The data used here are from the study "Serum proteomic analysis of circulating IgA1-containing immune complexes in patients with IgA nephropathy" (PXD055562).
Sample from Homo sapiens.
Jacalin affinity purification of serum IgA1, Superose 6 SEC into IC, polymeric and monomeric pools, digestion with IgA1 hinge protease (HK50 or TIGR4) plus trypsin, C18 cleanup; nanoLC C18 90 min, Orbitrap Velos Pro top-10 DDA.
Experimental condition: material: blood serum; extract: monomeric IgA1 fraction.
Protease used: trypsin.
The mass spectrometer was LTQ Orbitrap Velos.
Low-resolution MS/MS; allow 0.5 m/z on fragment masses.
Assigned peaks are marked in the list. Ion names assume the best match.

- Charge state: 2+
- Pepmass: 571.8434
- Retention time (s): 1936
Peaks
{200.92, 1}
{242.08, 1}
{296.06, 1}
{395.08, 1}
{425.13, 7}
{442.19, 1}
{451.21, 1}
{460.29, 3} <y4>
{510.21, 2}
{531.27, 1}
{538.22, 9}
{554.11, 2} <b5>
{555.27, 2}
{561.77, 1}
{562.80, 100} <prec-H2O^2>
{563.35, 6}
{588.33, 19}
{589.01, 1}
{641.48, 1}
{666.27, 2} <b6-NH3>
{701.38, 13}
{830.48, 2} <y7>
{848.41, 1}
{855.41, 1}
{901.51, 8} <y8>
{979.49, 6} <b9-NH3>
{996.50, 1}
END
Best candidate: KLAIQEAELK
Estimated probability: 99%
Other possibilities: none in contention
Formula: C51H91N13O16
Share of listed intensity explained: 62%
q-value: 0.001
From protein: Dynein axonemal heavy chain 17 (DNAH17, Q9UFH2)
Organism: Homo sapiens